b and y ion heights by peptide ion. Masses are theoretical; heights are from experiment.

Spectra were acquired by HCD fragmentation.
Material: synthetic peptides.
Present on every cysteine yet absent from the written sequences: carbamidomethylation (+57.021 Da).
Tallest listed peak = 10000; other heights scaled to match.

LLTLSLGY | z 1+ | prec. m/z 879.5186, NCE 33
<peaks>
    182.081/889 [y1]
    227.175/6558 [b2]
    239.103/2556 [y2]
    328.223/10000 [b3]
    352.187/1222 [y3]
    439.219/1222 [y4]
    441.307/1222 [b4]
    528.339/3777 [b5]
    552.303/889 [y5]
</peaks>

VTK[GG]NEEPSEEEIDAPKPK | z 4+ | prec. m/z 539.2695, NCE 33
<peaks>
    147.113/800 [y1]
    201.123/2100 [b2]
    235.160/700 [y4++]
    244.166/5698 [y2]
    270.679/700 [y5++]
    328.192/500 [y6++]
    343.677/400 [b5++]
    372.261/800 [y3]
    384.734/500 [y7++]
    408.198/700 [b6++]
    443.261/600 [b3]
    447.230/3301 [y12+++]
    469.313/5498 [y4]
    513.777/500 [y9++]
    540.350/5498 [y5]
    557.304/300 [b4]
    578.298/600 [y10++]
    621.814/1600 [y11++]
    655.377/8701 [y6]
    670.341/10000 [y12++]
    686.347/2300 [b5]
    768.461/3000 [y7]
    799.383/300 [y14++]
    815.389/1500 [b6]
    897.504/2500 [y8]
    1026.547/2400 [y9]
    1155.589/1200 [y10]
    1242.621/2000 [y11]
</peaks>

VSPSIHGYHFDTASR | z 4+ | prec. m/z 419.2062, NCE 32
<peaks>
    167.098/100 [y3++]
    175.119/5498 [y1]
    187.108/2400 [b2]
    262.151/600 [y2]
    333.188/1000 [y3]
    348.669/300 [y6++]
    397.516/1400 [y10+++]
    417.199/3000 [y7++]
    434.236/6899 [y4]
    464.221/700 [y12+++]
    496.572/3799 [y13+++]
    498.730/500 [y8++]
    525.583/600 [y14+++]
    527.241/3101 [y9++]
    549.263/5098 [y5]
    595.771/10000 [y10++]
    621.336/300 [b6]
    652.313/1600 [y11++]
    695.829/3999 [y12++]
    696.331/8501 [y6]
    744.355/300 [y13++]
    833.390/2000 [y7]
    996.453/1000 [y8]
    1053.475/2500 [y9]
    1190.534/300 [y10]
</peaks>

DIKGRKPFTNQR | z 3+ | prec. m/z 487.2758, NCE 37
<peaks>
    175.119/1700 [y1]
    229.118/600 [b2]
    303.178/200 [y2]
    381.698/300 [y6++]
    417.220/400 [y3]
    518.268/1000 [y4]
    523.796/200 [y8++]
    552.307/4900 [y9++]
    616.355/10000 [y10++]
    665.337/600 [y5]
    672.897/300 [y11++]
    698.431/200 [b6]
    762.389/1100 [y6]
    890.484/400 [y7]
</peaks>

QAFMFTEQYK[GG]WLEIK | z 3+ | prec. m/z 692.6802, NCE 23
<peaks>
    147.113/1300 [y1]
    200.103/1400 [b2]
    260.197/1899 [y2]
    347.171/400 [b3]
    389.239/1500 [y3]
    465.774/1100 [y6++]
    502.324/900 [y4]
    547.306/1500 [y7++]
    611.335/700 [y8++]
    675.856/1000 [y9++]
    688.403/3000 [y5]
    726.380/5200 [y10++]
    799.914/10000 [y11++]
    865.435/4600 [y12++]
    930.541/1200 [y6]
    938.969/4299 [y13++]
    974.487/1000 [y14++]
    1093.604/900 [y7]
    1146.492/300 [b9]
    1221.663/400 [y8]
</peaks>

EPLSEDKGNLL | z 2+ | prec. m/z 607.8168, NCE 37
<peaks>
    132.102/6729 [y1]
    227.103/2115 [b2]
    245.186/3462 [y2]
    340.187/385 [b3]
    543.295/769 [y10++]
    544.345/3076 [y5]
    659.372/5000 [y6]
    788.415/3269 [y7]
    875.447/10000 [y8]
    988.531/3845 [y9]
</peaks>